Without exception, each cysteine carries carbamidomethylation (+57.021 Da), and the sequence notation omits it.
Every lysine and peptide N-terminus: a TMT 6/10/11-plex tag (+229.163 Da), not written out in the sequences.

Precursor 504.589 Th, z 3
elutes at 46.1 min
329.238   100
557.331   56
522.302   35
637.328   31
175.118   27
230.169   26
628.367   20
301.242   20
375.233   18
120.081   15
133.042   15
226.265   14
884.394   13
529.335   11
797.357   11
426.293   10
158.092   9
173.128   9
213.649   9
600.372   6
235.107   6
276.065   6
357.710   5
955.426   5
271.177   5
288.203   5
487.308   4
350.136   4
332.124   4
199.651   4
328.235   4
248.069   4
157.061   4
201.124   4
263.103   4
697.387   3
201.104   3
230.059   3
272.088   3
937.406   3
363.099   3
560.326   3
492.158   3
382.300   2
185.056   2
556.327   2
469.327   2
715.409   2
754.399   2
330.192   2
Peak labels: [(175.118, "y1 +R"), (288.203, "y2 +I"), (375.233, "y3 +S"), (522.302, "y4 +F"), (637.328, "y5 +D"), (797.357, "y6 +C"), (884.394, "y7 +S"), (955.426, "y8 +A"), (329.238, "b1 +V"), (426.293, "b2 +P"), (557.331, "b3 +M"), (628.367, "b4 +A"), (158.092, "y1-NH3"), (271.177, "y2-NH3"), (697.387, "b5-H2O"), (301.242, "a1"), (529.335, "a3"), (600.372, "a4"), (173.128, "int. SI-CO"), (201.124, "int. SI"), (230.059, "int. SC-H2O"), (235.107, "int. FS"), (248.069, "int. SC"), (263.103, "int. DF"), (276.065, "int. CD"), (332.124, "int. DFS-H2O"), (350.136, "int. DFS"), (363.099, "int. SCD"), (120.081, "F immonium"), (133.042, "C(cam) immonium"), (230.169, "cleaved tag")]
Peptide call: VPMASCDFSIR
Match probability: 0.99
Backbone bonds with an ion: 10 of 10 | From protein: Lysosomal acid glucosylceramidase (GBA1, P04062) | Position in protein: 160-170 | Taxon: Homo sapiens | Observed mass: 1510.745 Da | Stretches of unproven order: none

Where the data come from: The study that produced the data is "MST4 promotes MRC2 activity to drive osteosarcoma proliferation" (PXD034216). Source organism: Homo sapiens. Digest: trypsin. Instrument = Orbitrap Fusion; fragmentation = HCD.